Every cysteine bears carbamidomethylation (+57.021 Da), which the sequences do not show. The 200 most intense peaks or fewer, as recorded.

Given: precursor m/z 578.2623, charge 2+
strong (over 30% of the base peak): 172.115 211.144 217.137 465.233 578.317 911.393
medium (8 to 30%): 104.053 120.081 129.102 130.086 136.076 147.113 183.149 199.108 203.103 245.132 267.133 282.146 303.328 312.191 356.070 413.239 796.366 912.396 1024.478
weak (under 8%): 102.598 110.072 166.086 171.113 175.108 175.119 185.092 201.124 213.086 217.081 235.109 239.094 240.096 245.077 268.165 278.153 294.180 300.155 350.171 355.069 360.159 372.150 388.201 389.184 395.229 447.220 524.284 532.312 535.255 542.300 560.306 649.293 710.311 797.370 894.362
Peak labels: 147.113 y1 | 278.153 y2 | 535.255 y4 | 649.293 y5 | 796.366 y6 | 911.393 y7 | 1024.478 y8 | 245.132 b2 | 360.159 b3 | 129.102 y1-H2O | 130.086 y1-NH3 | 388.201 y3-H2O | 389.184 y3-NH3 | 894.362 y7-NH3 | 217.137 a2 | 372.150 int. NEQ | 104.053 M immonium | 120.081 F immonium | 797.370 y6 13C | 912.396 y7 13C
Proposed peptides:
- MLDFNEQMK - high
PTMs: none; Molecular formula: C49H78N12O16S2; Theoretical neutral mass: 1154.5100 Da; Mass error: +0.0 ppm; Observed mass: 1154.510 Da

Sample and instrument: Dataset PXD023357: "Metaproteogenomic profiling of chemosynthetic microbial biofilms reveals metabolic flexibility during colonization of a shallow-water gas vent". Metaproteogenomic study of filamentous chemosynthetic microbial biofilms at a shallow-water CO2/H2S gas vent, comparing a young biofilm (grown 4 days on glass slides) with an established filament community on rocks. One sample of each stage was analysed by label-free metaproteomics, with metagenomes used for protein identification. Recorded for this sample: organism: microbial mat metagenome (Epsilon- and Gammaproteobacteria); material: filamentous microbial biofilm; setting: shallow-water marine gas vent, about 3 m depth; extract: total protein, Laemmli buffer and urea, in-gel trypsin digest; method: label-free nanoLC-MS/MS, C18, Q Exactive HF, data-dependent acquisition. The peptides result from digestion with trypsin.